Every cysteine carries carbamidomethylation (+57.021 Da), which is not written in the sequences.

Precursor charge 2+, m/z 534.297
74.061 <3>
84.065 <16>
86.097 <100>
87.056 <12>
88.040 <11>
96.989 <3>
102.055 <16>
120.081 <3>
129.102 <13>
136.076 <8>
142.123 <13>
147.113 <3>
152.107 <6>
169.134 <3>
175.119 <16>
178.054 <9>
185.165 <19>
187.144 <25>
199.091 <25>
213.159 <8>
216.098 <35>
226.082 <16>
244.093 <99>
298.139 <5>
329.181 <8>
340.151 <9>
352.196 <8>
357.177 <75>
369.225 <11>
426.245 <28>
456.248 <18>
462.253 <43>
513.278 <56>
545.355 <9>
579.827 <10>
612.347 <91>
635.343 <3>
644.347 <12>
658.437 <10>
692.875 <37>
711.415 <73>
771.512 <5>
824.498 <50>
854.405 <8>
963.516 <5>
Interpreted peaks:
- y_1, 175.119
- y_3, 369.225
- y_4, 426.245
- y_5, 513.278
- y_6, 612.347
- y_7, 711.415
- y_8, 824.498
- b_2, 244.093
- b_3, 357.177
- b_4, 456.248
- y_3-NH3, 352.196
- b_2-H2O, 226.082
- b_3-NH3, 340.151
- a_1, 87.056
- a_2, 216.098
- a_3, 329.181
- int LV-CO, 185.165
- int LV, 213.159
- immonium L/I, 86.097
- immonium E, 102.055
Putative peptide: NELVVSGPPR, 0.99
Modifications: none
Formula: C46H78N14O15
Theoretical neutral mass: 1066.5771 Da
Share of listed intensity explained: 72%
Cleavages seen: 7 of 9
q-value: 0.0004

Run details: The material is from Xenopus laevis. The study asks how folate receptor 1 (FOLR1) acts during neural tube formation beyond its role in folate transport. FOLR1 was immunoprecipitated from lysates of neurulating Xenopus laevis embryos, and the co-precipitated proteins were identified by LC-MS/MS. Control immunoprecipitations used anti-GFP antibody or normal rabbit IgG. enzyme=trypsin. Acquisition was done on Q Exactive.